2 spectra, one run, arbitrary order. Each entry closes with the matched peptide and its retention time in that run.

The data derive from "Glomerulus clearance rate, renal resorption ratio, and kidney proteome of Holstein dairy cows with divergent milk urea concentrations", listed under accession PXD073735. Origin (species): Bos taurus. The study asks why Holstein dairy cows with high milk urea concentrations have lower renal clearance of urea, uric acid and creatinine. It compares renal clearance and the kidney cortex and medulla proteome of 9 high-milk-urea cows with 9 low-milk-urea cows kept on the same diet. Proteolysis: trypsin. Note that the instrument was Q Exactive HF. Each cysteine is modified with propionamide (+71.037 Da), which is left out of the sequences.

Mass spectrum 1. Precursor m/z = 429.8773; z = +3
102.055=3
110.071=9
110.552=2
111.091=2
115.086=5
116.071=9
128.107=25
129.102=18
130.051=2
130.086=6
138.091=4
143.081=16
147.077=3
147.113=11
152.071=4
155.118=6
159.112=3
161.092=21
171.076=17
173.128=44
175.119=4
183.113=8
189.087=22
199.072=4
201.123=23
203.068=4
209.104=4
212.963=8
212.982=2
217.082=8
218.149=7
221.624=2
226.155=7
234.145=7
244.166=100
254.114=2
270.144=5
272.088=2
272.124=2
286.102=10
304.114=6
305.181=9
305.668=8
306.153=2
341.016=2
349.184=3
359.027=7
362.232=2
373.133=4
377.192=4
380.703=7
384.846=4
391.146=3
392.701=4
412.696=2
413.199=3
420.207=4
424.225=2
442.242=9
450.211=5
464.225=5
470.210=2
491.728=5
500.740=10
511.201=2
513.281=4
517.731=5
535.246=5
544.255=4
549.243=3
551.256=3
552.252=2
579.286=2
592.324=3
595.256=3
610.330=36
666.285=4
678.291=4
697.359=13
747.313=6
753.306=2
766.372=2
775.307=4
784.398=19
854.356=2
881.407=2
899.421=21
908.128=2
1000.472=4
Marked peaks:
y1 +K	147.113
y2 +S	234.145
y3 +A	305.181
y4 +H	442.242
y4^2	221.624
y5 +A	513.281
y6 +P	610.330
y6^2	305.668
y7 +S	697.359
y7^2	349.184
y8 +S	784.398
y8^2	392.701
y9 +D	899.421
y9^2	450.211
y10 +T	1000.472
y10^2	500.740
y11^2 +S	544.255
b2 +VT	201.123
b7	678.291
y1-H2O	129.102
y1-NH3	130.086
y4-H2O	424.225
y6-H2O	592.324
y8-H2O	766.372
y9-H2O	881.407
y10-H2O^2	491.728
y11-H2O^2	535.246
b2-H2O	183.113
b3-H2O	270.144
a2	173.128
internal TS-CO	161.092
internal TS-H2O	171.076
internal TS	189.087
internal TD-H2O	199.072
internal DS	203.068
internal AH	209.104
internal TD	217.082
internal SSP-H2O	254.114
internal SSP	272.124
internal STD-H2O	286.102
internal STD	304.114
internal PAH	306.153
internal PAHA	377.192
internal STDS	391.146
internal PAHAS	464.225
immonium H	110.071
Peptide: VTSTDSSPAHASK, probability 0.99
tR = 9.7 min

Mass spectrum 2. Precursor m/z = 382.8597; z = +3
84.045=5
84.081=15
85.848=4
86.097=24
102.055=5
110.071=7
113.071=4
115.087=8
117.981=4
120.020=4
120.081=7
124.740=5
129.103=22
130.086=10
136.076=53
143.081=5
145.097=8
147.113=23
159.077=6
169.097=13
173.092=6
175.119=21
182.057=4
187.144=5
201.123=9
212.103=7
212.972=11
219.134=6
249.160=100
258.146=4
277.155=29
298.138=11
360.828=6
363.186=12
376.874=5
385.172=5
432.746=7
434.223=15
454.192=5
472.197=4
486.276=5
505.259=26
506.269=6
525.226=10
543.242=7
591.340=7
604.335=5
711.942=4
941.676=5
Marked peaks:
y1 +K	147.113
y3 +SE	363.186
y4 +A	434.223
y5 +A	505.259
y6 +V	604.335
b2 +PA	169.097
b3 +E	298.138
b4 +S	385.172
b5 +S	472.197
b6 +A	543.242
y1-H2O	129.103
y1-NH3	130.086
y2-H2O	258.146
y3-H2O^2	173.092
b5-H2O	454.192
b6-H2O	525.226
immonium E-H2O	84.045
immonium K-NH3	84.081
immonium E	102.055
Peptide: PAESSAVAASEK, probability 0.99
tR = 15.9 min